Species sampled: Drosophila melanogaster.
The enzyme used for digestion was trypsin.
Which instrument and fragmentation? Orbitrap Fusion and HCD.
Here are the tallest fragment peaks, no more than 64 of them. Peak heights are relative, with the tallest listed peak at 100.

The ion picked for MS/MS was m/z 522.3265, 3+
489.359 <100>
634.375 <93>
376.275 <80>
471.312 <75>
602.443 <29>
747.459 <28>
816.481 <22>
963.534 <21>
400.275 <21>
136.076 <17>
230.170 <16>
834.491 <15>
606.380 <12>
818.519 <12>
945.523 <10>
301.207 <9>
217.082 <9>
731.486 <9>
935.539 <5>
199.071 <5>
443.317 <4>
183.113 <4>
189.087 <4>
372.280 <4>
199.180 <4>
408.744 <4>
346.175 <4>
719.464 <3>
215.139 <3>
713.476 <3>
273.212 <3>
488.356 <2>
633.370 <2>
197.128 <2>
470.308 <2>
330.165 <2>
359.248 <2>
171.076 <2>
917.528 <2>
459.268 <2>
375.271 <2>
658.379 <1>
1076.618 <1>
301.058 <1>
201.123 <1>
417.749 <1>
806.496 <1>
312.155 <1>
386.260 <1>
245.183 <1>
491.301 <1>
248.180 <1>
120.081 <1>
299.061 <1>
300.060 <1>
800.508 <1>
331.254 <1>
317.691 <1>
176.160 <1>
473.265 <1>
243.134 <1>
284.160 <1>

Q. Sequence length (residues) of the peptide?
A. Residue count: 10.

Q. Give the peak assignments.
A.
ion	m/z
Y immonium	136.076
int. LS-H2O	183.113
int. SE-CO	189.087
int. SE-H2O	199.071
int. LS	201.123
int. EI-CO	215.139
int. SE	217.082
cleaved tag	230.170
int. EI	243.134
y(2)^2+	245.183
a(1)	273.212
b(1)	301.207
int. LSE-H2O	312.155
int. LSE	330.165
y(1)-NH3	359.248
a(2)	372.280
y(1)	376.275
b(2)	400.275
a(3)	443.317
b(3)	471.312
y(2)	489.359
y(3)	602.443
a(4)	606.380
b(4)	634.375
y(4)-H2O	713.476
a(5)	719.464
y(4)	731.486
b(5)	747.459
y(5)-H2O	800.508
a(6)	806.496
b(6)-H2O	816.481
y(5)	818.519
b(6)	834.491
a(7)	935.539
b(7)-H2O	945.523
b(7)	963.534
b(8)	1076.618

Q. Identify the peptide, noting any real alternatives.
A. [TMT6plex]-AVAYLSEIIK[TMT6plex] (0.99)

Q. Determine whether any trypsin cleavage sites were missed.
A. Zero missed sites.

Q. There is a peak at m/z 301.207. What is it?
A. m/z 301.207 is b(1): the first residue (A), charge 1+.